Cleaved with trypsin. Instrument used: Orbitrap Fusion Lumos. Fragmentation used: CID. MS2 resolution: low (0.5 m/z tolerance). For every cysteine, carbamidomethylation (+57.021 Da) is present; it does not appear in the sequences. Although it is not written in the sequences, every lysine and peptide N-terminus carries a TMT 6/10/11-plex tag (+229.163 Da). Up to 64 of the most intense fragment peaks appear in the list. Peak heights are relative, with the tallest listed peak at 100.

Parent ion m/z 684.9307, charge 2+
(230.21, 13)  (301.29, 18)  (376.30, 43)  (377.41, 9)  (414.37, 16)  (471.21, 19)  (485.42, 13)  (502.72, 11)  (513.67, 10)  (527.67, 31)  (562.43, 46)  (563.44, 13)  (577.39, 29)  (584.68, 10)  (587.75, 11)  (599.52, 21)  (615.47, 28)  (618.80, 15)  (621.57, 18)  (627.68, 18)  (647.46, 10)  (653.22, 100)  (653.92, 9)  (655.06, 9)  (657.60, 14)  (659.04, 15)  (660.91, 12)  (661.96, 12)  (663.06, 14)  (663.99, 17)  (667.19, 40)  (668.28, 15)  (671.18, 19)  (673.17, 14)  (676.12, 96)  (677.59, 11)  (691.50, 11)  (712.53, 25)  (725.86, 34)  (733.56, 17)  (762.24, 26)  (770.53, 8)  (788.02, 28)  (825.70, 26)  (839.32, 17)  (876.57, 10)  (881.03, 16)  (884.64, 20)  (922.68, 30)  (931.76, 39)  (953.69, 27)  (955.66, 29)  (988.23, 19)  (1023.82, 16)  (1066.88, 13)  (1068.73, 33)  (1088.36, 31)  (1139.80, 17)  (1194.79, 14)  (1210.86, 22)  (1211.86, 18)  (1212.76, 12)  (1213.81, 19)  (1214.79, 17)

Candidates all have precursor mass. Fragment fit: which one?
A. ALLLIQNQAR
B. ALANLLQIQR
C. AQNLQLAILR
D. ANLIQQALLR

B

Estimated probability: 0.99
Fragment assignments:
parent-H2O^2	676.12
y(9)	1068.73
y(8)	955.66
b(7)	953.69
b(6)	825.70
b(5)	712.53
b(4)	599.52
y(7)	884.64
b(1)	301.29
b(2)	414.37
y(5)	657.60
b(9)	1194.79
b(3)	485.42
b(8)	1066.88
y(6)	770.53